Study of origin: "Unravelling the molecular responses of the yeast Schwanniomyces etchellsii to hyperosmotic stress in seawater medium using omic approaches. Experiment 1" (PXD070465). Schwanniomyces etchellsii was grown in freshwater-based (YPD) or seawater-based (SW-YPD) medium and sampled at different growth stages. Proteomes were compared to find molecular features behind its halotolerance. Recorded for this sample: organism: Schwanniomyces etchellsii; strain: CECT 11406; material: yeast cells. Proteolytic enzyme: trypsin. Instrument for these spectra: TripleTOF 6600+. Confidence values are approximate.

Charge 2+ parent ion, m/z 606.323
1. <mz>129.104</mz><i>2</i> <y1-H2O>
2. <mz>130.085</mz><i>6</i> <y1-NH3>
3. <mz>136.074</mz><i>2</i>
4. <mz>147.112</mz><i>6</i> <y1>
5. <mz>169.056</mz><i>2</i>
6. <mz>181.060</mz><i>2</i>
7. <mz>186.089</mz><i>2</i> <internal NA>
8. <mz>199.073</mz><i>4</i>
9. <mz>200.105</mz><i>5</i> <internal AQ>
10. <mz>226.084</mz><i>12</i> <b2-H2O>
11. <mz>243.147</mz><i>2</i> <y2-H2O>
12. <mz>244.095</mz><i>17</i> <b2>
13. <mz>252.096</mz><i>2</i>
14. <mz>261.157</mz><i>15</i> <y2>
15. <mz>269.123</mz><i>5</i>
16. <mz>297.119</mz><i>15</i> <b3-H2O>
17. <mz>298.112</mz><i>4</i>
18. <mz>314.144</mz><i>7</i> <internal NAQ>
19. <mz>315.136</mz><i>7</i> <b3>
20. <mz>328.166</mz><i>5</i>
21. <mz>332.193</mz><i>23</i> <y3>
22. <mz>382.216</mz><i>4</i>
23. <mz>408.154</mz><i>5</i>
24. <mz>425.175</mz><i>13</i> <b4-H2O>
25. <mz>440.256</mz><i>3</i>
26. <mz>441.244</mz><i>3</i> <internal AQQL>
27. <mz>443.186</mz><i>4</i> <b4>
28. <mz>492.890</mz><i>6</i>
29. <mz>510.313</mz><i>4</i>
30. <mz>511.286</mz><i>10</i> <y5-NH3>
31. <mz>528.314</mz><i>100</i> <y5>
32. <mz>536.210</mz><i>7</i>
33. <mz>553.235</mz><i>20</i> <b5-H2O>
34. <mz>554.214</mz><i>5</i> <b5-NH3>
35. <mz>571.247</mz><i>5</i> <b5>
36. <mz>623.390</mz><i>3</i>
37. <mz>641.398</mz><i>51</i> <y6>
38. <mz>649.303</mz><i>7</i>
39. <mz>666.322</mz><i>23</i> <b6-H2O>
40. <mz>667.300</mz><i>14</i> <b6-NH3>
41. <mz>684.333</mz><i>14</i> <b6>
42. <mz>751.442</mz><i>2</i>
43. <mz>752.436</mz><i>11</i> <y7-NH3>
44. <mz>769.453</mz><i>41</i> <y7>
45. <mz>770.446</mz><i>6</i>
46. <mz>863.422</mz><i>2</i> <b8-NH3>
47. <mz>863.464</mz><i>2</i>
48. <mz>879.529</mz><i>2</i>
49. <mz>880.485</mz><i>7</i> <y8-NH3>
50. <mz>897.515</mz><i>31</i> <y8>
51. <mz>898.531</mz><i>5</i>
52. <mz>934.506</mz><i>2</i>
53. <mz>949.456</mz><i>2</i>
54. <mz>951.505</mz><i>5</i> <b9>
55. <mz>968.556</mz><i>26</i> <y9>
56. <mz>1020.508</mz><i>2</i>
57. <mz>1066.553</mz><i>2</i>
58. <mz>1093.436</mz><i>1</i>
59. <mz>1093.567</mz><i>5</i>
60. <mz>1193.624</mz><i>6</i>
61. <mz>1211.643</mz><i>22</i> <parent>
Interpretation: ENAQQLPVANK (prob. 99%)
Modified residues: none
Elemental formula: C51H86N16O18
Calculated monoisotopic mass: 1210.6306 Da
Bond coverage: 8 of 10
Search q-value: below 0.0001
Precursor neutral mass: 1210.631 Da